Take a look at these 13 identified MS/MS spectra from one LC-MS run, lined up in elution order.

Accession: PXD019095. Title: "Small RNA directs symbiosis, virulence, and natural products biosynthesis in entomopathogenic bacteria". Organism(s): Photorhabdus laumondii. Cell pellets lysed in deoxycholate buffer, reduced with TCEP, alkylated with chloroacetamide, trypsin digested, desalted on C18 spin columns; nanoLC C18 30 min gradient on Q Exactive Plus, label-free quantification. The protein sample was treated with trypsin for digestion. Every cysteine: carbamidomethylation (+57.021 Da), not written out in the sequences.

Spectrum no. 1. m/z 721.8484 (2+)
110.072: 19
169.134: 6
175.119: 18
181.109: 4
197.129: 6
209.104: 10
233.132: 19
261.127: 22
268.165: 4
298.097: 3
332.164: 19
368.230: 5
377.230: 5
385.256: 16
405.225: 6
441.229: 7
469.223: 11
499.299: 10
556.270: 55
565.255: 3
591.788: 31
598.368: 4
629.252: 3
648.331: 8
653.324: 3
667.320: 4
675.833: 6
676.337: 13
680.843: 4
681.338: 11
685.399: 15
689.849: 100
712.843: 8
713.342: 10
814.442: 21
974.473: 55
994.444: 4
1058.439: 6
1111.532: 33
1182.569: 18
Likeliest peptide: M[+15.9949]LAHCESVNPIR (confidence 0.99)
Peaks accounted for: immonium H (110.072); y1 (175.119); internal-AH-28 (181.109); b2-64 (197.129); internal-AH (209.104); a2 (233.132); b2 (261.127); b3-64 (268.165); internal-HC (298.097); b3 (332.164); y3-17 (368.230); y3 (385.256); b4-64 (405.225); a4 (441.229); b4 (469.223); y4 (499.299); y9^2 (556.270); b5-64 (565.255); y10^2 (591.788); y5 (598.368); b5 (629.252); y11^2 (648.331); y6 (685.399); precursor-64^2 (689.849); precursor-18^2 (712.843); precursor-18^2 isotope (713.342); y7 (814.442); y8 (974.473); b9-64 (994.444); b9 (1058.439); y9 (1111.532); y10 (1182.569)

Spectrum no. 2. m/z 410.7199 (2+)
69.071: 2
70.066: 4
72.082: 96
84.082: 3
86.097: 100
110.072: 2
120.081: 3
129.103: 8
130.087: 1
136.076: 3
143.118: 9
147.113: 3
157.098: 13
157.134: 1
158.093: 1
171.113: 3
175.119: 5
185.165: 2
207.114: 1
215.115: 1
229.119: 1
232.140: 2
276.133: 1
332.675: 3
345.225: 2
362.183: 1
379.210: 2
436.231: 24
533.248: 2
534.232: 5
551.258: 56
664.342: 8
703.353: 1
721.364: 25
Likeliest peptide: VGVEFNR (confidence 0.99)
Peaks accounted for: immonium V (72.082); immonium F (120.081); a2 (129.103); b2 (157.098); y1-17 (158.093); y1 (175.119); internal-VE (229.119); y5^2 (332.675); y3 (436.231); y5 (664.342); y6-18 (703.353); y6 (721.364)

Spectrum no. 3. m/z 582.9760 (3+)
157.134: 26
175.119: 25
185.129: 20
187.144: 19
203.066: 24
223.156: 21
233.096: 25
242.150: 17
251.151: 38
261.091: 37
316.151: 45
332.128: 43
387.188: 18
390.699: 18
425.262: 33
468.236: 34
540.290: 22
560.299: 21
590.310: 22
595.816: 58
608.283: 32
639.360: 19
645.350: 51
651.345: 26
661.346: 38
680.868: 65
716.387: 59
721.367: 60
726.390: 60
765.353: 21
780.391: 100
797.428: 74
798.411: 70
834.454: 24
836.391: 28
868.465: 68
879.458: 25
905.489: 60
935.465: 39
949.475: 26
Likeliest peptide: SDLAAVAAIHHAGVAMGR (confidence 0.99)
Peaks accounted for: y1 (175.119); b2 (203.066); internal-AAV (242.150); b3 (316.151); b4 (387.188); y9^2 (468.236); y11^2 (560.299); y6 (590.310); y12^2 (595.816); y13^2 (645.350); y7 (661.346); y14^2 (680.868); y15^2 (716.387); y8 (798.411); y9 (935.465)
Probable second peptide in the scan: HLIASEEVAASVDHIR, 3+, precursor 582.98. Ions: b2 (251.151); y3 (425.262); y4 (540.290); y5 (639.360); b6 (651.345); y6 (726.390); b7 (780.391); y7 (797.428); y8 (868.465); b8 (879.458)

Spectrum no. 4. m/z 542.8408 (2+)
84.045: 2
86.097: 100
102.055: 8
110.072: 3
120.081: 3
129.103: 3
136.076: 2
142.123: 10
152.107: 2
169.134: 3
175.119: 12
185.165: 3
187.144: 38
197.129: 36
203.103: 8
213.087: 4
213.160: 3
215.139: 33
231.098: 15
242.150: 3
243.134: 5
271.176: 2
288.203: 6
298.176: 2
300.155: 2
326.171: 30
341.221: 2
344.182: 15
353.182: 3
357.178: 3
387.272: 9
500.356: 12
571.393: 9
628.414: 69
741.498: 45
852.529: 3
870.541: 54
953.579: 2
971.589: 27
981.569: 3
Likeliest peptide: ITELGALVIR (confidence 0.99)
Peaks accounted for: immonium E-18 (84.045); immonium L/I (86.097); immonium E (102.055); y1 (175.119); internal-LV-28 (185.165); a2 (187.144); b2-18 (197.129); internal-TE-28 (203.103); internal-TE-18 (213.087); internal-LV (213.160); b2 (215.139); internal-TE (231.098); internal-LGA (242.150); internal-EL (243.134); y2-17 (271.176); y2 (288.203); internal-ELG (300.155); b3-18 (326.171); internal-GALV (341.221); b3 (344.182); y3 (387.272); y4 (500.356); y5 (571.393); y6 (628.414); y7 (741.498); y8-18 (852.529); y8 (870.541); y9-18 (953.579); y9 (971.589)

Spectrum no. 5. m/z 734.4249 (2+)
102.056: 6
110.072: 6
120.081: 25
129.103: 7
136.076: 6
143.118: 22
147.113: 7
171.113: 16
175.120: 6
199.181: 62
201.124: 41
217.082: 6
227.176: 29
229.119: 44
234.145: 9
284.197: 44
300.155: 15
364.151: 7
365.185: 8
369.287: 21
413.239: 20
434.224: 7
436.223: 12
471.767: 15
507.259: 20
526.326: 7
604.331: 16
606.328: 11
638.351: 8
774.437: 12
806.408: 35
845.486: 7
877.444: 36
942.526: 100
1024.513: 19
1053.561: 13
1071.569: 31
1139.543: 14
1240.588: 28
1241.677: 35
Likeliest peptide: LIGIEPAGLGIETGK (confidence 0.99)
Peaks accounted for: immonium E (102.056); y1-18 (129.103); internal-IG-28 (143.118); y1 (147.113); internal-IG (171.113); a2 (199.181); b2 (227.176); b3 (284.197); internal-GIE (300.155); internal-IGIE (413.239); y4 (434.224); y10^2 (471.767); b5 (526.326); y6 (604.331); y8 (774.437); y10 (942.526); y11-18 (1053.561); y11 (1071.569); y13 (1241.677)
Probable second peptide in the scan: VETDFAAEVAAMSK, 2+, precursor 734.85. Ions: b2 (229.119); y2 (234.145); y3 (365.185); y4 (436.223); y5 (507.259); y6 (606.328); y8 (806.408); y9 (877.444); y10 (1024.513); y11 (1139.543); y12 (1240.588)

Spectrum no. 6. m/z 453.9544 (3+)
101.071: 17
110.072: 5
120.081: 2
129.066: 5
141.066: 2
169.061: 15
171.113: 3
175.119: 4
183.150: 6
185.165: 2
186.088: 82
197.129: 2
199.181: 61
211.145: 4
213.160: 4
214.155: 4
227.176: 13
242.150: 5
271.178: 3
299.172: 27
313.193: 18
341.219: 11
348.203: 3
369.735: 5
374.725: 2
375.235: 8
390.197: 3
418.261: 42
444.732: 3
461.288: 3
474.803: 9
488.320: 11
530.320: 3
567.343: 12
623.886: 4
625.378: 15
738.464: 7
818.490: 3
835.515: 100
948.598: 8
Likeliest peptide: LLGQIPLHISLR (confidence 0.99)
Peaks accounted for: immonium Q (101.071); immonium H (110.072); internal-LG (171.113); y1 (175.119); internal-IP-28 (183.150); internal-GQ (186.088); a2 (199.181); internal-IP (211.145); internal-QI-28 (214.155); b2 (227.176); internal-QI (242.150); y2-17 (271.178); internal-LGQ (299.172); y5^2 (313.193); internal-PLH (348.203); y6^2 (369.735); y3 (375.235); y7^2 (418.261); internal-IPLH (461.288); y8^2 (474.803); y4 (488.320); y9-17^2 (530.320); y10^2 (567.343); y11^2 (623.886); y5 (625.378); y6 (738.464); y7-17 (818.490); y7 (835.515); y8 (948.598)

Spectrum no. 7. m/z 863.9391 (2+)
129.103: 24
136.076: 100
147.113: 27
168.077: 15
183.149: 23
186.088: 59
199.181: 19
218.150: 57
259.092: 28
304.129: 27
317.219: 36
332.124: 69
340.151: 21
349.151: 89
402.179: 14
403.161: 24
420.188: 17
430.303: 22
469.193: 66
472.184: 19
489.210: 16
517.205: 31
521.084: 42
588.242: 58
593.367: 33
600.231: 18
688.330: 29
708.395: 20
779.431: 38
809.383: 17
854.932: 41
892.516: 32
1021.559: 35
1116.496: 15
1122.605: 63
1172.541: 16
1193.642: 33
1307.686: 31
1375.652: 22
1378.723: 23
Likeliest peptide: QGYANATELADYLVAK (confidence 0.99)
Peaks accounted for: y1-18 (129.103); immonium Y (136.076); y1 (147.113); b2-18 (168.077); b2 (186.088); y2 (218.150); y3 (317.219); b3-17 (332.124); b3 (349.151); b4-18 (402.179); b4-17 (403.161); b4 (420.188); y4 (430.303); b5-17 (517.205); b6-17 (588.242); y5 (593.367); y6 (708.395); y7 (779.431); precursor-18^2 (854.932); y8 (892.516); y9 (1021.559); b11-18 (1116.496); y10 (1122.605); y11 (1193.642); y12 (1307.686); y13 (1378.723)

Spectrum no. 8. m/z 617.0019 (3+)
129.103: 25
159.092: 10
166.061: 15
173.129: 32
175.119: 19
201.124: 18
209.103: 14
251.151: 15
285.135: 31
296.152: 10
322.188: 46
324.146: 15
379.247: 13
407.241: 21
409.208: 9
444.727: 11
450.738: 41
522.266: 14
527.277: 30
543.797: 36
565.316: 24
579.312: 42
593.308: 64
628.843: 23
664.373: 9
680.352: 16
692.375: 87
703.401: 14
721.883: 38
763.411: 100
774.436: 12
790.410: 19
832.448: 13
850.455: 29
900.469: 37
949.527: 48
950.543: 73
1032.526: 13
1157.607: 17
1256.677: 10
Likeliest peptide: GVIHWVSAVHAVAAEFR (confidence 0.99)
Peaks accounted for: a2 (129.103); immonium W (159.092); y1 (175.119); internal-HA (209.103); internal-IH (251.151); internal-HW-28 (296.152); y2 (322.188); internal-HW (324.146); a4 (379.247); b4 (407.241); y8^2 (450.738); y4 (522.266); y10-17^2 (527.277); b10^2 (543.797); b11^2 (579.312); b12^2 (628.843); b13^2 (664.373); y13^2 (721.883); y7 (763.411); y14^2 (790.410); b8-18 (832.448); b8 (850.455); y8 (900.469); b9 (949.527); b11 (1157.607); b12 (1256.677)

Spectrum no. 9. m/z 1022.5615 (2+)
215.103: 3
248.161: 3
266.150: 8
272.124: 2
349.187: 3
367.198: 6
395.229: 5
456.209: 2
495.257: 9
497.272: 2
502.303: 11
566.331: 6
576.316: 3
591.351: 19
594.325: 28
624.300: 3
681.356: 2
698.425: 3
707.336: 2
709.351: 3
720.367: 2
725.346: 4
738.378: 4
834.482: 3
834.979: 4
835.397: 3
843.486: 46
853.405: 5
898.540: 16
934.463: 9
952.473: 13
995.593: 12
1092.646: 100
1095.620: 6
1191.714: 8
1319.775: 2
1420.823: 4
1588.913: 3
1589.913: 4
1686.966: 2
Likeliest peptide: DVGSPPATQVPPPPIPVFTK (confidence 0.99)
Peaks accounted for: b2 (215.103); y2 (248.161); internal-PPA (266.150); b3 (272.124); internal-PPAT (367.198); y3 (395.229); b5 (456.209); internal-PPATQ (495.257); internal-PATQV (497.272); internal-PPPPI (502.303); y5 (591.351); internal-PPATQV (594.325); b7 (624.300); b8-18 (707.336); b8 (725.346); y16-18^2 (834.482); y16-17^2 (834.979); b9-18 (835.397); y16^2 (843.486); b9 (853.405); y8 (898.540); b10-18 (934.463); b10 (952.473); y9 (995.593); y10 (1092.646); y11 (1191.714); y12 (1319.775); y13 (1420.823); y15 (1588.913); y15 isotope (1589.913)

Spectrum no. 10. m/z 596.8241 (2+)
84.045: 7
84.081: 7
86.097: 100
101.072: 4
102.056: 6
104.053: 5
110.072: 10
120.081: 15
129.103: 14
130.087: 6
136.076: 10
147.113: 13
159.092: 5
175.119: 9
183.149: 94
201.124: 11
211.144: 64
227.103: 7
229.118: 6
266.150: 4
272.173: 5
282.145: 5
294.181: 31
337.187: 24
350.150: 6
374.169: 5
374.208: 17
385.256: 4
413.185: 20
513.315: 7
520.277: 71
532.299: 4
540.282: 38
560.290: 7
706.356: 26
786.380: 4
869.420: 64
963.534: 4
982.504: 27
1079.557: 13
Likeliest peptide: IPIYWPEFK (confidence 0.99)
Peaks accounted for: immonium E-18 (84.045); immonium K-17 (84.081); immonium L/I (86.097); immonium E (102.056); immonium F (120.081); y1-18 (129.103); y1-17 (130.087); immonium Y (136.076); y1 (147.113); immonium W (159.092); a2 (183.149); b2 (211.144); internal-PE (227.103); y2 (294.181); internal-YW (350.150); internal-PEF (374.169); internal-PIY (374.208); internal-WPE (413.185); y4 (520.277); y8^2 (540.282); internal-PIYW (560.290); y5 (706.356); internal-PIYWPE (786.380); y6 (869.420); y7 (982.504); y8 (1079.557)

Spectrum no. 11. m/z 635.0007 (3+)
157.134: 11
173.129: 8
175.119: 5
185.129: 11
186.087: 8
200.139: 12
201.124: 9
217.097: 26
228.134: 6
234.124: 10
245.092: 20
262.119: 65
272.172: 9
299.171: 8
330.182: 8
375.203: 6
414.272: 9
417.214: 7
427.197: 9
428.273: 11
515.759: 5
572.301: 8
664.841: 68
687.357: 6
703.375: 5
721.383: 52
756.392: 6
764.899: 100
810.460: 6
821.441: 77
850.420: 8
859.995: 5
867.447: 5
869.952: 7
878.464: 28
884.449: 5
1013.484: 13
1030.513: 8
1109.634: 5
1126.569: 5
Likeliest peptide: FNLSLGQIYYFERPR (confidence 0.99)
Peaks accounted for: internal-LS-28 (173.129); y1 (175.119); internal-GQ (186.087); internal-NL-28 (200.139); internal-LS (201.124); internal-NL (228.134); a2 (234.124); b2-17 (245.092); b2 (262.119); y2 (272.172); internal-LGQ (299.171); b3 (375.203); y3 (428.273); y7^2 (515.759); y8^2 (572.301); y10^2 (664.841); y5-17 (687.357); y11^2 (721.383); y12-17^2 (756.392); y12^2 (764.899); y13^2 (821.441); y6-17 (850.420); y6 (867.447); y14-17^2 (869.952); y14^2 (878.464); y7-17 (1013.484); y7 (1030.513); y8-17 (1126.569)

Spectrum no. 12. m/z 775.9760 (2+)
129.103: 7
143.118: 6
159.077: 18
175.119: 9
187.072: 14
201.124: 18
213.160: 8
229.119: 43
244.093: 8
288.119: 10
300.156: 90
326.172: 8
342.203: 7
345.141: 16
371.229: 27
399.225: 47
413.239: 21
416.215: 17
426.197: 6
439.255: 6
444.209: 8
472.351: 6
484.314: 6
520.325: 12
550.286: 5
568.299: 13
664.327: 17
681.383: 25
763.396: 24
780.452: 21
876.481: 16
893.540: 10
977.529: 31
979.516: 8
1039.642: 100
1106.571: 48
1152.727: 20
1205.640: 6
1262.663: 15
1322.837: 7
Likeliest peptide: VEAVIPVELELVIK (confidence 0.90)
Peaks accounted for: y1-18 (129.103); a2 (201.124); internal-VI (213.160); b2 (229.119); b3 (300.156); internal-PVE (326.172); internal-VEL (342.203); a4 (371.229); b4 (399.225); internal-EAVI (413.239); internal-IPVE (439.255); y4 (472.351); y9^2 (520.325); internal-PVELE (568.299); internal-PVELEL (681.383); y9 (1039.642); y10 (1152.727); y12 (1322.837)
Probable second peptide in the scan: TGEGVETLVNMIMR, 2+, precursor 775.39. Ions: b2 (159.077); y1 (175.119); b3 (288.119); b4 (345.141); b5 (444.209); y4 (550.286); y5 (664.327); y6 (763.396); y7 (876.481); y8 (977.529); y9 (1106.571); y10 (1205.640); y11 (1262.663)

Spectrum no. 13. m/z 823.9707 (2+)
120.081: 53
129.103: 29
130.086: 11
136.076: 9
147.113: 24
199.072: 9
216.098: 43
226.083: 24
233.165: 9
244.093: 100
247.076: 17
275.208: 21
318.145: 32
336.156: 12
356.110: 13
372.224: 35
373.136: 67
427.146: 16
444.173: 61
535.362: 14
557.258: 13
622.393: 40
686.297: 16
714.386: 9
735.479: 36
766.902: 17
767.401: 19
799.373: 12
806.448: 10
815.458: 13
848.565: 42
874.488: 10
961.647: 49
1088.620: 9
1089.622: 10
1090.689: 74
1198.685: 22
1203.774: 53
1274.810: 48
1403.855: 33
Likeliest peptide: NEEALELLLSFLKK (confidence 0.99)
Peaks accounted for: immonium F (120.081); y1-18 (129.103); y1-17 (130.086); y1 (147.113); a2 (216.098); b2-18 (226.083); b2 (244.093); y2 (275.208); b3-17 (356.110); b3 (373.136); b4-17 (427.146); b4 (444.173); y4 (535.362); b5 (557.258); y5 (622.393); b6 (686.297); y6 (735.479); precursor-17^2 (815.458); y7 (848.565); y8 (961.647); y9 (1090.689); y10 (1203.774); y11 (1274.810); y12 (1403.855)